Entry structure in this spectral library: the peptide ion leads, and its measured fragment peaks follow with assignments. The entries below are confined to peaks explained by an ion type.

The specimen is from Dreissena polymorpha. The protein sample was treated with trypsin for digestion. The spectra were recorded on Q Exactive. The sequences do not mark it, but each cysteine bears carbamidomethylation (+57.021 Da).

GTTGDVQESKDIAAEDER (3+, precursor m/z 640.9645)
141.065 8 b2-H2O
159.076 18 b2
173.091 5 AE-CO internal
175.119 34 y1
201.087 8 AE internal
216.134 8 SK internal
228.134 8 VQ internal
240.097 3 QE-H2O internal
242.112 12 b3-H2O
244.129 3 KD internal
256.093 4 TGD-H2O internal
258.108 5 QE internal
272.124 4 GDV internal
274.102 28 TGD internal
287.137 4 y2-NH3
304.161 100 y2
345.174 5 ESK internal
419.187 13 y3
513.232 5 b6-H2O
523.763 3 y9 2+
548.233 14 y4
567.272 4 y10 2+
619.268 40 y5
623.287 3 y11-NH3 2+
686.821 8 y12-H2O 2+
687.316 14 y12-NH3 2+
690.305 67 y6
745.359 5 y13 2+
802.868 3 y14 2+
803.389 32 y7
831.386 5 y15 2+
881.903 10 y16 2+
918.414 40 y8
1046.511 12 y9
1118.482 5 b11
1133.541 22 y10
1262.570 21 y11
Conf.: 0.99

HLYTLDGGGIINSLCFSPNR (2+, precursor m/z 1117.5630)
175.119 37 y1
223.155 67 a2
251.150 100 b2
369.185 10 y3-NH3
386.215 15 y3
396.202 46 b3-H2O
414.214 24 b3
473.246 13 y4
497.248 20 b4-H2O
515.258 13 b4
610.335 8 b5-H2O
628.343 9 b5
743.373 21 b6
780.348 15 y6
857.414 12 b8
893.428 12 y7
902.426 15 y17-NH3 2+
914.431 8 b9
980.456 9 y8
1027.519 13 b10
1094.502 26 y9
1108.562 42 prec-H2O 2+
1207.583 27 y10
1377.698 11 y12
1434.717 16 y13
1491.738 83 y14
1606.761 47 y15
1719.839 22 y16
1820.898 37 y17
1983.965 66 y18
2097.059 8 y19
Conf.: 0.90

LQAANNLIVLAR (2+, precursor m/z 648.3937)
101.071 12 immonium Q
112.087 8 immonium R-NH3
158.092 3 y1-NH3
175.119 57 y1
214.156 3 a2
225.123 22 b2-NH3
242.150 62 b2
246.155 8 y2
313.186 19 b3
342.175 3 NNL internal
359.239 11 y3
458.309 20 y4
571.392 23 y5
595.283 6 b6-NH3
684.476 12 y6
798.518 13 y7
912.563 27 y8
983.596 36 y9
1037.610 6 y10-NH3
1054.636 100 y10
1165.665 6 y11-NH3
Conf.: 0.99

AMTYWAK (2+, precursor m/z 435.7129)
74.060 13 immonium T
84.081 74 immonium K-NH3
104.053 39 immonium M
129.102 69 y1-H2O
130.087 28 y1-NH3
136.075 30 immonium Y
147.113 37 y1
159.091 74 immonium W
175.090 100 a2
200.139 12 y2-H2O
201.123 4 y2-NH3
203.085 22 b2
218.150 39 y2
219.151 4 y2 iso1
304.131 5 b3
404.228 47 y3
451.195 16 TYW internal
522.233 11 TYWA internal
567.292 17 y4
668.341 42 y5
Conf.: 0.99

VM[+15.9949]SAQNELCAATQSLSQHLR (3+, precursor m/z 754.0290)
175.119 63 y1
183.113 25 b2-CH4SO
247.111 39 b2
288.203 26 y2
316.132 14 b3-H2O
334.144 12 b3
425.262 33 y3
640.352 72 y5
776.333 15 b7
840.475 100 y7
951.490 14 y8-NH3
968.529 64 y8
1069.582 93 y9
1140.617 57 y10
1211.647 56 y11
1353.680 12 y12-H2O
1371.688 67 y12
1484.776 20 y13
Conf.: 0.99

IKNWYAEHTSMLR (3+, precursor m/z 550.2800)
136.076 100 immonium Y
158.093 20 y1-NH3
159.091 45 immonium W
175.119 95 y1
242.185 18 b2
245.132 29 y4-NH3 2+
363.688 19 y6-H2O 2+
372.695 20 y6 2+
428.211 7 y7-H2O 2+
437.219 7 y7 2+
472.730 10 y8 2+
506.279 39 y4
545.262 8 y9-H2O 2+
554.266 37 y9 2+
607.323 66 y5
638.798 18 y10-NH3 2+
704.330 9 y11 2+
744.386 54 y6
768.384 7 y12 2+
873.426 36 y7
944.460 73 y8
1107.528 63 y9
Conf.: 0.99